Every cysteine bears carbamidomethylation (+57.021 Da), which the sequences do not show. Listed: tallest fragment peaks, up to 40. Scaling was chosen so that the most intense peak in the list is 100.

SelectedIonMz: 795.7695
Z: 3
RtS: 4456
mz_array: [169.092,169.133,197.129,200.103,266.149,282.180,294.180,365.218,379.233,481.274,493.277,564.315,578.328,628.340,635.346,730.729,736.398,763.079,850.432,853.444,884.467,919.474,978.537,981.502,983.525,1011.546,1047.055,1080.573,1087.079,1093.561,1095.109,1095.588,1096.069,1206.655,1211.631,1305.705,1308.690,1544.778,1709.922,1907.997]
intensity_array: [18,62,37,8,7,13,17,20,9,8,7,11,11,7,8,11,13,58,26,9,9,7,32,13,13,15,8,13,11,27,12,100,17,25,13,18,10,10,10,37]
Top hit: VPPAIAQFQQVLDKNTAAQAFK
Est. probability: 99%
Other candidates: nothing close
Modifications: none; Calculated mass: 2384.2852 Da; Intensity explained: 54%; Cleavages seen: 13 of 21; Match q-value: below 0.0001; Source protein: 60S ribosomal protein L8 (SMACR_03419, A0A8S8ZCL8); Taxon: Sordaria macrospora; Order not shown by the fragments: V1-P2, A6-Q10, Q19-K22
Peaks accounted for:
- y(4), 493.277
- y(5), 564.315
- y(6), 635.346
- y(7), 736.398
- y(8), 850.432
- y(9), 978.537
- y(10), 1093.561
- y(11), 1206.655
- y(12), 1305.705
- y(17), 1907.997
- b(2), 197.129
- b(3), 294.180
- b(4), 365.218
- b(10), 1080.573
- a(2), 169.133
- int. AQ, 200.103
- int. PPA, 266.149
- int. PAI, 282.180
- int. PPAI, 379.233
- int. PAIAQ, 481.274
- int. PPAIAQ, 578.328

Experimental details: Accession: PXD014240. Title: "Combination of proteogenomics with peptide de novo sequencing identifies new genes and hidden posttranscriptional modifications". In terms of species, the sample is from Sordaria macrospora. Recorded for this sample: strain: R19027 (wild type); genotype: wild type; genome: PRJNA391581; material: mycelium; time: 7 days; medium: BMM liquid medium; method: trypsin digestion, pH 8. Protease used: trypsin.